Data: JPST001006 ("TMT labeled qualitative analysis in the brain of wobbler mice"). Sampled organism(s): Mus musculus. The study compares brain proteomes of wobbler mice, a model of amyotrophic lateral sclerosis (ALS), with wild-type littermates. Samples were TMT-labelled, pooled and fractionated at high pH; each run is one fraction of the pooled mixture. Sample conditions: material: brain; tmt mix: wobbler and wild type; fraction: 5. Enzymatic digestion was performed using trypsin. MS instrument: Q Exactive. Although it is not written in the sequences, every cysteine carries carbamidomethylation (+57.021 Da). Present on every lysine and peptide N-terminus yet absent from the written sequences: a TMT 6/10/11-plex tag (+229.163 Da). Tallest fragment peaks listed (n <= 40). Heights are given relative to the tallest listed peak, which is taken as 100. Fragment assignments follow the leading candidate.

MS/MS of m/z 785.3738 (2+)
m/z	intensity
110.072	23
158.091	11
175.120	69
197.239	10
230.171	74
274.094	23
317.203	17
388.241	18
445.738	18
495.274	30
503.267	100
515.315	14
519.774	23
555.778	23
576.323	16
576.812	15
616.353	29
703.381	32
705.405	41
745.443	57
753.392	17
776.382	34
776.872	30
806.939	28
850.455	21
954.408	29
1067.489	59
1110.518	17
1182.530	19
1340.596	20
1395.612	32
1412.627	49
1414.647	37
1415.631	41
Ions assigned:
| m/z | ion |
|---|---|
| 175.120 | y1 |
| 954.408 | y7 |
| 1067.489 | y8 |
| 1182.530 | y9 |
| 317.203 | b1 |
| 388.241 | b2 |
| 503.267 | b3 |
| 616.353 | b4 |
| 703.381 | b5 |
| 850.455 | b6 |
| 158.091 | y1-NH3 |
| 776.382 | parent-H2O²⁺ |
| 776.872 | parent-NH3²⁺ |
| 230.171 | tag ion |
Proposed sequence: SADLSFCQQER - confident, 99%
Modified residues: only the fixed ones
Chemical formula: C62[13C]4H105N18[15N]O23S
Calculated monoisotopic mass: 1568.7456 Da
Bonds covered: 7 of 10
Taxon: Mus musculus
Order not fixed by the main ion series: C7-E10